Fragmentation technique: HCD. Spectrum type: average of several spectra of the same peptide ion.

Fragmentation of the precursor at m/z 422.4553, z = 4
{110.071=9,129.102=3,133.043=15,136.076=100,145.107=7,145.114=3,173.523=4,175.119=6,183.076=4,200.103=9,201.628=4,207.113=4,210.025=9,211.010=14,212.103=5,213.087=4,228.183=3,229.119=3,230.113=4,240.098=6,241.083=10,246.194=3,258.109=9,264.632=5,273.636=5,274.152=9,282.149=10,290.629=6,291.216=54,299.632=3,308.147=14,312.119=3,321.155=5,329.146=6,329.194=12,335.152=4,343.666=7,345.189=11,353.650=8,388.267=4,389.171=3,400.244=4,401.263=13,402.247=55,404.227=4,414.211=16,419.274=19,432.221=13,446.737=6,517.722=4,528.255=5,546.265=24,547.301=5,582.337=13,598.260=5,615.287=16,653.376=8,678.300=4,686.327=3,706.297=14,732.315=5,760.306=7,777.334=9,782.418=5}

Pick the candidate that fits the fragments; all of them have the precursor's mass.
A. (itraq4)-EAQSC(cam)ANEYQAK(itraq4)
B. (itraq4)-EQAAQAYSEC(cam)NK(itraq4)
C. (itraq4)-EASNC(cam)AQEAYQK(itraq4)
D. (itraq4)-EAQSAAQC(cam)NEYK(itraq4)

C. The matched b and y ions number 5 for A, 2 for B, 11 for C and 3 for D.

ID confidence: firm, 99%
Ion assignments: 133.043 (Imm-C(cam)) | 136.076 (Imm-Y) | 145.107 (cleaved tag) | 200.103 (int AQ) | 201.628 (y2-NH3++) | 230.113 (int QE-CO) | 240.098 (int QE-H2O) | 258.109 (int QE) | 274.152 (b1) | 291.216 (y1) | 329.146 (int AQE) | 345.189 (b2) | 401.263 (y2-H2O) | 402.247 (y2-NH3) | 404.227 (a3) | 414.211 (b3-H2O) | 419.274 (y2) | 432.221 (b3) | 446.737 (y6-H2O++) | 528.255 (b4-H2O) | 546.265 (b4) | 582.337 (y3) | 653.376 (y4) | 678.300 (a5) | 706.297 (b5) | 760.306 (b6-NH3) | 777.334 (b6) | 782.418 (y5)